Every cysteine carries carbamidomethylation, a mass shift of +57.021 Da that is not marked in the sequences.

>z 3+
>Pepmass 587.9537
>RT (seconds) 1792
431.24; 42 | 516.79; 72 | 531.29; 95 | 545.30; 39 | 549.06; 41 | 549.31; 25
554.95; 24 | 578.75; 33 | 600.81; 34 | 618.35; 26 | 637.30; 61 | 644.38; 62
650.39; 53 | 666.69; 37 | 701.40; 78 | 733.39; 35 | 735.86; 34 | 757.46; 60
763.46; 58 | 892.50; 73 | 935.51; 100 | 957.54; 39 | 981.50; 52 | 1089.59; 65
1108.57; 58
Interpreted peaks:
mz,ion
650.39,y5
735.86,y12++
763.46,y6
1108.57,y9
Best match: GYAM(+15.99)NTSEELEFVKK
How sure: 0.90
PTMs: oxidation on M4 | Elemental formula: C77H120N18O27S | Theoretical neutral mass: 1760.8291 Da | Error: +5.8 ppm | Share of listed intensity explained: 16% | Bonds covered: 4 of 14 | Measured neutral mass: 1760.839 Da

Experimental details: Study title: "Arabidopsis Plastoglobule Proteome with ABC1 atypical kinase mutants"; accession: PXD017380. Derived from Arabidopsis thaliana. The sample: strain: Col-0; time: 2.5 weeks growth; medium: soil, 16 hour photoperiod. Peptides were generated by digestion with trypsin. Spectra were acquired on Q Exactive.